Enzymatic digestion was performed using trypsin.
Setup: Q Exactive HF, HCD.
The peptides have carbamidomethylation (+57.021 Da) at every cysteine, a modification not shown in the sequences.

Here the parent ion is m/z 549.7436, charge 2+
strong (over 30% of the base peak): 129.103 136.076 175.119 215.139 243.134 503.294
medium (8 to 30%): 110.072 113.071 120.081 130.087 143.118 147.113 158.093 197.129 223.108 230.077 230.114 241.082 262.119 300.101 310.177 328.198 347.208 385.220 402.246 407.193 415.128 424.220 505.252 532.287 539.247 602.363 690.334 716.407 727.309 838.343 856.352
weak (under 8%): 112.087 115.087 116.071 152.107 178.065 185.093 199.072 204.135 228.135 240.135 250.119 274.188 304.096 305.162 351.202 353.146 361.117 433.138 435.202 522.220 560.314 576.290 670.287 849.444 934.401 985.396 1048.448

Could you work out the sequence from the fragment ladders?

For precursor m/z 549.7436 and charge 2+: neutral mass 1097.473 Da.

y series from the C-terminal end, starting value H2O + H+ (19.018):
y1 147.113: +128.095 = K
y2 310.177: +163.064 = Y
y3 424.220: +114.043 = N
y4 539.247: +115.027 = D
y5 670.287: +131.040 = M
y6 727.309: +57.022 = G
y7 856.352: +129.043 = E
y8 985.396: +129.044 = E
What is left from the last y ion to MH+: 113.08 = L/I

For the matched peptide, LEEGMDNYK, the calculated mass is 1097.470 Da. The steps do not tell L from I, so the letters chosen there are not shown by the ladders.

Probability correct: 99%
Fragment ions:
- 215.139: a2
- 136.076: Imm-Y
- 129.103: y1-H2O
- 243.134: b2
- 856.352: y7
- 727.309: y6
- 424.220: y3
- 310.177: y2
- 147.113: y1
- 539.247: y4
- 130.087: y1-NH3
- 838.343: y7-H2O
- 230.077: int. DN
- 407.193: y3-NH3
- 361.117: int. MDN
- 522.220: y4-NH3
- 670.287: y5
- 985.396: y8
- 433.138: int. EGMD
- 304.096: int. GMD
Another precursor seems to contribute: RFNSANEDNVTQVR [z=3] - y1 175.119, y2 274.188, y3 402.246, y4 503.294, b4 505.252, b5 576.290, y5 602.363, b6 690.334, y6 716.407, b8 934.401, b9 1048.448